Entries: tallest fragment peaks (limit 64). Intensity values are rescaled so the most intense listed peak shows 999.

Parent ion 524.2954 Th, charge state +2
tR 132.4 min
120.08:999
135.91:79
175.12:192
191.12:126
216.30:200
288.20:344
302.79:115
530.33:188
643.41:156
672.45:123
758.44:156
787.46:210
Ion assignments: y1 = 175.12; y2 = 288.20; y4 = 530.33; y5 = 643.41; y6 = 758.44; imm F = 120.08
Candidate: AAFDLLELR (firm, 99%)
PTMs: none | Monoisotopic mass: 1046.5760 Da | Intensity explained: 70% | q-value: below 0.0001 | Protein: Poly(A) polymerase I (pcnB, B4EUD5) | Neutral mass: 1046.576 Da

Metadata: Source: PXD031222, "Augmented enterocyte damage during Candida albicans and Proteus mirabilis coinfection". The study's record names Candida albicans and Proteus mirabilis HI4320. The sample: strain: HI4320; medium: KBM cell culture medium; treatment: none (unconditioned medium); time: 5 h. The enzyme used for digestion was trypsin. Spectra were acquired on Q Exactive HF.